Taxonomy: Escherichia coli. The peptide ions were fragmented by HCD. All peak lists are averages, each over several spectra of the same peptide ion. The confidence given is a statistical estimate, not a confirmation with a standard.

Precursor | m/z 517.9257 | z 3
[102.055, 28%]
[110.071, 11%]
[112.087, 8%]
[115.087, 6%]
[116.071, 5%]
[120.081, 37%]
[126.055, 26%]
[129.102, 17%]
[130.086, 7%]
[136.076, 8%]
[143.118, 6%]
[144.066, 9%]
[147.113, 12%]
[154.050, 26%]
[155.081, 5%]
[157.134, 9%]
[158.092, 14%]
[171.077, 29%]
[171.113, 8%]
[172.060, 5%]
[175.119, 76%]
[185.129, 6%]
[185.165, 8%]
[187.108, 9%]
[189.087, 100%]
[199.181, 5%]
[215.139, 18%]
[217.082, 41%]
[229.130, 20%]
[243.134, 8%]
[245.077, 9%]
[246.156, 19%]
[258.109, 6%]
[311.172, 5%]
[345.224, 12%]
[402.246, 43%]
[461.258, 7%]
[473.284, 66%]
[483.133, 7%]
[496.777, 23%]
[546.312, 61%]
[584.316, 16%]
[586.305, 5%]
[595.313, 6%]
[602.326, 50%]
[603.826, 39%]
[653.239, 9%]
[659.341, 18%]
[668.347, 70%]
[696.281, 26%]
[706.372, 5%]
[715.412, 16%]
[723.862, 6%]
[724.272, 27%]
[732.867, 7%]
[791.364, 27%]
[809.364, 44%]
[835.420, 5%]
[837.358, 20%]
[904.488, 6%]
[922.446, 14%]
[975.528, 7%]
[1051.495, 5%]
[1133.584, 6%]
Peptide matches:
1) SEEDVAALLEAGVAR, carrying a sodium ion in place of a proton (+21.982 Da) at an undetermined site [0.99]
Source protein: 1-(5-phosphoribosyl)-5-[(5-phosphoribosylamino)methylideneamino] imidazole-4-carboxamide isomerase (hisA, P10371) | Residues: 84-98 | Protein's organism: Escherichia coli
Annotation: 102.055 is imm E, 112.087 is imm R-17, 143.118 is VA-28 internal, 157.134 is AL-28 internal, 158.092 is y(1)-17, 171.113 is VA internal, 175.119 is y(1), 185.129 is AL internal, 189.087 is a(2), 215.139 is LE-28 internal, 217.082 is b(2), 229.130 is y(2)-17, 243.134 is LE internal, 246.156 is y(2), 258.109 is EAG internal, 345.224 is y(3), 402.246 is y(4), 473.284 is y(5), 483.133 is b(4), 584.316 is y(6)-18, 595.313 is y(12)-17^2, 602.326 is y(6), 603.826 is y(12)^2, 653.239 is b(6), 659.341 is y(13)-18^2, 668.347 is y(13)^2, 696.281 is a(7), 715.412 is y(7), 723.862 is y(14)-18^2, 724.272 is b(7), 732.867 is y(14)^2, 809.364 is a(8), 837.358 is b(8)